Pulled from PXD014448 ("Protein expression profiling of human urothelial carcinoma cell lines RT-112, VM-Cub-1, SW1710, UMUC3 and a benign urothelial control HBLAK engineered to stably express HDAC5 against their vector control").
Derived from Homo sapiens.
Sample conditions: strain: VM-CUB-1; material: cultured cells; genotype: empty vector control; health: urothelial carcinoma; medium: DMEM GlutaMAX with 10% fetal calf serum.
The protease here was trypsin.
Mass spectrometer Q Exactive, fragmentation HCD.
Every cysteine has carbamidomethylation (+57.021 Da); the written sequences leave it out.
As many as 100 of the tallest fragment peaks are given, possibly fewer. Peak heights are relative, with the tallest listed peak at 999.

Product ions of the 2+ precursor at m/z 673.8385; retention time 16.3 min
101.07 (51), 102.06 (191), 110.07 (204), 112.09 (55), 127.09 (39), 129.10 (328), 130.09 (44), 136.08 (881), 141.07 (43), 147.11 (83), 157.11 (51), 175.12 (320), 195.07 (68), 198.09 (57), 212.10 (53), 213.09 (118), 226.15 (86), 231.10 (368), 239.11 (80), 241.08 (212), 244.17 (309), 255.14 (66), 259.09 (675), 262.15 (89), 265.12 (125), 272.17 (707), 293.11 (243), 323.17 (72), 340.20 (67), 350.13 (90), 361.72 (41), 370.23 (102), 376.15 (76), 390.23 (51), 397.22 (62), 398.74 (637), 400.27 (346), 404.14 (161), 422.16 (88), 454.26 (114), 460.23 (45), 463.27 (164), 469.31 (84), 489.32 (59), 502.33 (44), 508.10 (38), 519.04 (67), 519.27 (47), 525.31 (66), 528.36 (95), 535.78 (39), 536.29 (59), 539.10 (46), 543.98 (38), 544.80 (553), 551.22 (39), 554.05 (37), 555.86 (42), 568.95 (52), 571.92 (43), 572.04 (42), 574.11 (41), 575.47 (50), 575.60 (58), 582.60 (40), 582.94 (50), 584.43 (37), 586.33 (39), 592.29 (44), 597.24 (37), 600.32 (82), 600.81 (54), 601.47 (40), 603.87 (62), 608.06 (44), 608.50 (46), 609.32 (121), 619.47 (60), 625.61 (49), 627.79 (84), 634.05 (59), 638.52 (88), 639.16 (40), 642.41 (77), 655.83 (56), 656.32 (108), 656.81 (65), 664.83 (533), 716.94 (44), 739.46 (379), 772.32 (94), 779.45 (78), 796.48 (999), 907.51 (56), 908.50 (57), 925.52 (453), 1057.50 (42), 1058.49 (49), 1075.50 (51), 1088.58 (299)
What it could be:
1. EEYEGPNKKPR: 99%
Mass error: -0.1 ppm; Share of listed intensity explained: 72%; Protein match: Splicing factor, proline- and glutamine-rich (SFPQ, P23246); Position in protein: 696-706; Species: Homo sapiens; Observed mass: 1345.662 Da; Residues whose order the peaks leave open: P6-N7
Peak labels:
ion	m/z
y1	175.12
y2	272.17
y3	400.27
y4	528.36
y6	739.46
y6 2+	370.23
y7	796.48
y7 2+	398.74
y8	925.52
y8 2+	463.27
y9	1088.58
y9 2+	544.80
y10 2+	609.32
b2	259.09
b3	422.16
b9	1075.50
y1-H2O	157.11
y2-NH3	255.14
y6-NH3 2+	361.72
y7-NH3	779.45
y7-NH3 2+	390.23
y8-H2O	907.51
y8-NH3	908.50
y8-H2O 2+	454.26
y9-NH3 2+	536.29
y10-H2O 2+	600.32
y10-NH3 2+	600.81
b2-H2O	241.08
b3-H2O	404.14
b9-H2O	1057.50
b9-NH3	1058.49
a1	102.06
a2	231.10
prec-H2O 2+	664.83
int(PN)	212.10
int(KP)	226.15
int(EY-CO)	265.12
int(EY)	293.11
int(PNK)	340.20
int(YEG)	350.13
int(GPNK)	397.22
R-NH3 immonium	112.09
Y immonium	136.08